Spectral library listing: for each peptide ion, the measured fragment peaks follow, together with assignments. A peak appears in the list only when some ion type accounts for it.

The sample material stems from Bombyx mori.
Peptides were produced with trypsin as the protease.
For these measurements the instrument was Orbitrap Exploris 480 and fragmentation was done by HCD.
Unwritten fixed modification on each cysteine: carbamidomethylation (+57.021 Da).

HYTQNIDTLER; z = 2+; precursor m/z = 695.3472
158.094	35	y1-17
175.120	379	y1
230.116	28	internal-TQ
247.109	22	internal-YT-18
265.121	27	internal-YT
273.137	813	a2
287.138	26	y2-17
301.131	903	b2
304.166	22	y2
402.177	51	b3
417.247	28	y3
518.297	316	y4
633.325	117	y5
644.289	48	b5
686.343	106	precursor-18^2
746.407	88	y6
843.433	22	y7-17
860.452	166	y7
872.405	38	b7
970.504	28	y8-18
971.492	65	y8-17
973.445	24	b8
988.515	184	y8
1071.549	113	y9-18
1089.560	999	y9
1234.624	35	y10-18
1235.604	44	y10-17
1252.626	479	y10
Probability correct: 0.99

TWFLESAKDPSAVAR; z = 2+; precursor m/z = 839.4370
159.093	46	imm. W
175.120	157	y1
243.137	38	internal-LE
246.157	35	y2
260.141	324	a2
288.136	633	b2
334.157	28	internal-WF
345.226	19	y3
390.207	47	internal-FLE
435.206	324	b3
501.280	28	y10^2
530.275	22	b4-18
548.290	56	b4
556.795	22	y11-18^2
565.797	42	y11^2
583.325	20	y6-17
600.351	999	y6
622.341	91	y12^2
659.320	22	b5-18
677.338	20	b5
695.875	165	y13^2
715.379	187	y7
788.915	32	y14^2
789.417	34	y14^2+i
830.435	35	precursor-18^2
843.475	178	y8
914.514	165	y9
1001.544	405	y10
1060.508	19	b9-18
1078.527	116	b9
1112.576	42	y11-18
1130.588	330	y11
1243.674	215	y12
1390.743	189	y13
Probability correct: 0.99

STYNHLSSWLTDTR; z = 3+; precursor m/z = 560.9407
158.095	128	y1-17
159.093	902	imm. W
161.093	124	a2
173.130	119	internal-LS-28
175.120	378	y1
183.114	116	internal-LS-18
189.088	115	b2
201.125	122	internal-LS
217.082	91	internal-TD
251.152	63	internal-HL
252.111	82	internal-NH
259.142	76	y2-17
276.169	999	y2
330.169	112	internal-LTD
391.195	102	y3
415.174	98	internal-YNH
492.245	406	y4
575.261	75	a5
603.254	109	b5
605.329	274	y5
716.341	110	b6
745.336	67	b13-17^2
803.381	69	b7
872.396	95	b8-18
873.380	80	b8-17
890.403	81	b8
965.478	165	y8
1078.564	69	y9
Probability correct: 0.99